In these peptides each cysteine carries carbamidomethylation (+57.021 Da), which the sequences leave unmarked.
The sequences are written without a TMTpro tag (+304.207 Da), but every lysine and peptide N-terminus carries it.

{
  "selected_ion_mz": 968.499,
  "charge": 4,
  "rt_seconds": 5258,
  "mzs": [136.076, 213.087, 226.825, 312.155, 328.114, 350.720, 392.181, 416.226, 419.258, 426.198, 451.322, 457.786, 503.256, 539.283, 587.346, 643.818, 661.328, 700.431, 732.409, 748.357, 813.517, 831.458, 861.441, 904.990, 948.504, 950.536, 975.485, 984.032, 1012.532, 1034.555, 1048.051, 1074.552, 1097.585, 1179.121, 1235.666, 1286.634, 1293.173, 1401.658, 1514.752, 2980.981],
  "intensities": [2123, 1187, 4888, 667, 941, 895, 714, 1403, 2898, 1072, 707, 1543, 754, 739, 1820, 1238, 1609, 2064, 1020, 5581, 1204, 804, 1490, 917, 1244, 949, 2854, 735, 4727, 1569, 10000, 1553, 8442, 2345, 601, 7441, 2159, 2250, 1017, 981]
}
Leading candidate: NPALITMFDRPTFSAGAVYIDPDVNISGTSPSGR 99%
Theoretical neutral mass: 3869.9583 Da | Bond coverage: 22 of 33 | Observed mass: 3869.967 Da
Identified fragments:
ion	m/z
Imm-Y	136.076
int. DP	213.087
int. PDV	312.155
int. DPD	328.114
int. YID	392.181
y4+	416.226
b1+	419.258
int. PDVN	426.198
y5+	503.256
int. PDVNI	539.283
b3+	587.346
y13++	643.818
y7+	661.328
b4+	700.431
b10++	732.409
y8+	748.357
b5+	813.517
b12++	831.458
y9+	861.441
b13++	904.990
b14++	948.504
y10+	975.485
b15++	984.032
b16++	1012.532
b17++	1048.051
y11+	1074.552
b18++	1097.585
b19++	1179.121
b20++	1235.666
y13+	1286.634
b21++	1293.173
y14+	1401.658
y15+	1514.752

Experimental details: Proteins were subjected to digestion with trypsin. The instrument in this experiment was Orbitrap Fusion Lumos.